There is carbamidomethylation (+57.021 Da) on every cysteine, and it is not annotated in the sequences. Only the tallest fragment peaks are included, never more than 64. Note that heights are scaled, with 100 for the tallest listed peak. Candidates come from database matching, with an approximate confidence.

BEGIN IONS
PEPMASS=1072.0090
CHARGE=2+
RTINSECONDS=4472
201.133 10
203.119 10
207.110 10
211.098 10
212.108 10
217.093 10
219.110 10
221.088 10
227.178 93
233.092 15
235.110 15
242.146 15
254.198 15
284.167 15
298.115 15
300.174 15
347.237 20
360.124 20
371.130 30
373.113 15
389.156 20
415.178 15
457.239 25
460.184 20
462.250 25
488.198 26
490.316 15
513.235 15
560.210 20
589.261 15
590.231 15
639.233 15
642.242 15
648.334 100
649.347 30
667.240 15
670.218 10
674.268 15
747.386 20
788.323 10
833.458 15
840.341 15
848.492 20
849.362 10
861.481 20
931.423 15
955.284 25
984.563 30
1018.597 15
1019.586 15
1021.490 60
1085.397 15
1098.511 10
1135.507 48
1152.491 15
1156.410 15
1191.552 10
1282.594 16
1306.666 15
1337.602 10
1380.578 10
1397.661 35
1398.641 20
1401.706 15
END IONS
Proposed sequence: LLLAGYDDFNCNVWDSLK, probability 0.90
Mods: only the fixed ones | Monoisotopic mass: 2142.0092 Da | Mass error: -2.7 ppm | Intensity explained: 28% | Backbone bonds with an ion: 6 of 17
Fragment assignments:
y4	462.250
y5	648.334
y8	1021.490
y9	1135.507
b2	227.178
b11	1282.594
y11-NH3	1380.578

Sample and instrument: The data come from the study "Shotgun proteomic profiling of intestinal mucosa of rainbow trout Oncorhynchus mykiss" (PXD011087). Derived from Oncorhynchus mykiss. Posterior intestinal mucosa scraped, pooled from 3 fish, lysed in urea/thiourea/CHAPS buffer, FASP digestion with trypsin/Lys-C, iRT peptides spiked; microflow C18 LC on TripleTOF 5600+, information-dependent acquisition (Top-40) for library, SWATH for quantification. The sample: material: posterior intestinal mucosa; treatment: mock exposure (sterile tryptic soya broth); time: 3 days post exposure; extract: FASP tryptic digest. Enzymatic digestion was performed using trypsin. The mass spectrometer was TripleTOF 5600.